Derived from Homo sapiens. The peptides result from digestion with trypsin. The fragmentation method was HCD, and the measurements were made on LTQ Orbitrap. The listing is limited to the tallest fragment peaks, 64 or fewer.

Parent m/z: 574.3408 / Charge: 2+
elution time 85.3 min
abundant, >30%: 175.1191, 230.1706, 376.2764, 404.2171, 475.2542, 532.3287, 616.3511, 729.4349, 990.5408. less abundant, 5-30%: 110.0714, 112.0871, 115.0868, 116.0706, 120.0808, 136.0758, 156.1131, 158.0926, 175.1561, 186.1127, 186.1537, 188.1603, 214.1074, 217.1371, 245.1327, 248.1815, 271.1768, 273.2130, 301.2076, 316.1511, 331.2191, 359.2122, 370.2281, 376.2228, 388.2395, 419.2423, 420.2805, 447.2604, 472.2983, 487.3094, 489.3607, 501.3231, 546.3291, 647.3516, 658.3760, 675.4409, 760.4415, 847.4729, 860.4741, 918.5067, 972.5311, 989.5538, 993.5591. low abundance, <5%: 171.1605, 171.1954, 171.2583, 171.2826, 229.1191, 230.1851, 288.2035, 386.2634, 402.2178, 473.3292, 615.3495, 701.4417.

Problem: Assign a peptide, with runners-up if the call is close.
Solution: [TMT6plex]-ASLDLMIR, 0.99

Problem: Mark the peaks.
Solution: 112.0871 imm R-17 | 158.0926 y1-17 | 175.1191 y1 | 217.1371 internal-LM-28 | 229.1191 internal-LD | 230.1706 whole tag | 245.1327 internal-LM | 271.1768 y2-17 | 273.2130 a1 | 288.2035 y2 | 301.2076 b1 | 316.1511 internal-SLD | 370.2281 b2-18 | 388.2395 b2 | 402.2178 y3-17 | 419.2423 y3 | 473.3292 a3 | 501.3231 b3 | 532.3287 y4 | 616.3511 b4 | 647.3516 y5 | 701.4417 a5 | 729.4349 b5 | 760.4415 y6 | 847.4729 y7 | 860.4741 b6